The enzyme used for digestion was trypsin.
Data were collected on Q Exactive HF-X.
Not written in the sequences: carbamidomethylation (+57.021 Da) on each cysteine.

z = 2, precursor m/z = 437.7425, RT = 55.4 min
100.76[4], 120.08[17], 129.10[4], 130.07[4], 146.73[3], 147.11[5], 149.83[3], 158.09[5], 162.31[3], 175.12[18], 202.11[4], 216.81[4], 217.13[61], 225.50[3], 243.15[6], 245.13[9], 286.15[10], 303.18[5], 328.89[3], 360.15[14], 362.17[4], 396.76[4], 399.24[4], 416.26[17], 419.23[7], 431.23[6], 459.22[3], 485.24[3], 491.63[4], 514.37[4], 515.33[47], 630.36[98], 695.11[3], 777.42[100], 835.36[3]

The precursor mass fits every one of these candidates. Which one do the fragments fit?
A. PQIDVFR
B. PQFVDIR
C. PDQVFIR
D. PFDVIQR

Candidate D, PFDVIQR.

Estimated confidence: 99%
Peak assignments: F immonium 120.08, y1-NH3 158.09, y1 175.12, a2 217.13, b2 245.13, y2-NH3 286.15, y2 303.18, b3 360.15, int(FDV) 362.17, y3-NH3 399.24, y3 416.26, a4 431.23, b4 459.22, y4 515.33, y5 630.36, y6 777.42